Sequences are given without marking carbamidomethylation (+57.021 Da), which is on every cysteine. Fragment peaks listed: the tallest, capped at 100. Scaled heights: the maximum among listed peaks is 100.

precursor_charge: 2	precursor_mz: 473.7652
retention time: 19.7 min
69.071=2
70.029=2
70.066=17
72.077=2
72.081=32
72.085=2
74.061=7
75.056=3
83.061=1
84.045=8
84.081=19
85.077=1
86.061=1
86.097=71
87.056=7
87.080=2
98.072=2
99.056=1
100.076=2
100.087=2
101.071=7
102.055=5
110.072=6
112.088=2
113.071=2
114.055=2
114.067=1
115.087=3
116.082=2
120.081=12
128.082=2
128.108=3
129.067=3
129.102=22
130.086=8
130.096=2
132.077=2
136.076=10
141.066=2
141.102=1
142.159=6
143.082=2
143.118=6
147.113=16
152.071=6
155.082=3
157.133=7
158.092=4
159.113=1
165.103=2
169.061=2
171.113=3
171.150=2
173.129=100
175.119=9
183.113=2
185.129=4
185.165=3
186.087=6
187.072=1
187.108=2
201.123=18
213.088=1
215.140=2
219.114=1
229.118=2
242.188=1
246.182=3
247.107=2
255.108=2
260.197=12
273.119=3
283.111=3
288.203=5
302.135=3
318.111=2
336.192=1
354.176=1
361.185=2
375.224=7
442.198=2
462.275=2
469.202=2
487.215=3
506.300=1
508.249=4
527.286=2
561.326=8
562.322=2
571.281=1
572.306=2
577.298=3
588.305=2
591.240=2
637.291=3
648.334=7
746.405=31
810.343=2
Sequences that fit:
* SIGQSVDIK | 0.95
Mods: none; Formula: C40H71N11O15; Calculated monoisotopic mass: 945.5131 Da; Precursor mass error: +2.9 ppm; Matched intensity: 64%; Observed mass: 945.516 Da; Stretches of unproven order: S1-I2, G3-Q4, S5-V6
Annotated peaks: 72.081 (immonium V), 84.045 (immonium Q-NH3), 84.081 (immonium K-NH3), 86.097 (immonium L/I), 101.071 (immonium Q), 129.102 (y1-H2O), 130.086 (y1-NH3), 143.118 (int IG-CO), 147.113 (y1), 158.092 (int GQ-CO), 159.113 (int SV-CO), 171.113 (int IG), 173.129 (a2), 183.113 (b2-H2O), 186.087 (int GQ), 187.108 (int SV), 201.123 (b2), 229.118 (int DI), 242.188 (y2-H2O), 255.108 (int GQS-H2O), 260.197 (y2), 273.119 (int GQS), 302.135 (int SVD), 336.192 (y6-H2O^2), 375.224 (y3), 561.326 (y5), 572.306 (b6), 746.405 (y7)

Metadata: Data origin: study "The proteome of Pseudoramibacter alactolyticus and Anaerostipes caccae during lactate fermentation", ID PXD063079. Species listed for the study: Anaerostipes caccae and Pseudoramibacter alactolyticus. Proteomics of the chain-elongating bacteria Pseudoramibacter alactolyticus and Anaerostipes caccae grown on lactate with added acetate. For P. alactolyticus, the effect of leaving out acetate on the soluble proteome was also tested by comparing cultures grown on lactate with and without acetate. The sample: material: cells; time: mid-exponential phase. Digestion protease: trypsin. Mass spectrometer: Q Exactive. Fragmentation method: HCD.